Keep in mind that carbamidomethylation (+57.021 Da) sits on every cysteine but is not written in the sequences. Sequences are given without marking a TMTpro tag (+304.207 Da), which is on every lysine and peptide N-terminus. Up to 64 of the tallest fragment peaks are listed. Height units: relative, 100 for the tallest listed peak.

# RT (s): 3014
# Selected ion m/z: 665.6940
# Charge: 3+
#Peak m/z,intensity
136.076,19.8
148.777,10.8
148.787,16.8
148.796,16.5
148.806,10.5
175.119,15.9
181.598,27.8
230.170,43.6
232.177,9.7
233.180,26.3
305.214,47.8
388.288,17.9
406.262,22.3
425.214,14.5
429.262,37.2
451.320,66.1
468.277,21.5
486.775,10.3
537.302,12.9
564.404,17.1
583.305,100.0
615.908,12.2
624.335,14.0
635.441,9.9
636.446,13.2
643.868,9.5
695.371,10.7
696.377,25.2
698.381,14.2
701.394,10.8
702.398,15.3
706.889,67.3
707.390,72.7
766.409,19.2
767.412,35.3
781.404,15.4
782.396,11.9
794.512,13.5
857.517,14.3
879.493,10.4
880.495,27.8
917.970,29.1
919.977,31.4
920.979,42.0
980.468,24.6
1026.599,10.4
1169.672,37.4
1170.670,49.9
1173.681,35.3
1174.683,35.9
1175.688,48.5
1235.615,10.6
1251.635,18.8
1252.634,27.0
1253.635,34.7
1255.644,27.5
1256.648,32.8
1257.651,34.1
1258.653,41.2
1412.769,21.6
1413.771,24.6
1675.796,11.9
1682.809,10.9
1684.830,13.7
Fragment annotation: 451.320 y1, 857.517 y4, 429.262 y4²⁺, 486.775 y5²⁺, 1412.769 y9, 706.889 y9²⁺, 468.277 b1, 583.305 b2, 781.404 b4, 698.381 y9-NH3²⁺, 136.076 immonium Y, 305.214 intact tag, 707.390 y9²⁺ iso1, 1413.771 y9 iso1
Potential peptides:
1. YDPTIEDSYRK, 0.99
Formula: C77[13C]14H141N17[15N]4O28
Calculated mass: 1994.0606 Da
Explained intensity: 32%
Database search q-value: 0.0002
Measured neutral mass: 1994.060 Da
Order not shown by the fragments: P3-T4, I5-E6, S8-R10
Likely also present: TMSAALK (2+, m/z 665.41): 537.302 b2, 564.404 y2, 624.335 b3, 635.441 y3, 695.371 b4, 766.409 b5, 879.493 b6

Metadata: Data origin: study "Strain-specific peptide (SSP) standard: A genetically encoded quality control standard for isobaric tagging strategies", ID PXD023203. The sample was sourced from Mus musculus. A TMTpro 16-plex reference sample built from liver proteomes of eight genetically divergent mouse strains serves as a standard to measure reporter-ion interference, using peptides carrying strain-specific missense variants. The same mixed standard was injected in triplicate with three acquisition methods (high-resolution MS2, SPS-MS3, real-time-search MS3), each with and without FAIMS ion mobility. Digestion was done with trypsin. Acquired on Orbitrap Eclipse with HCD.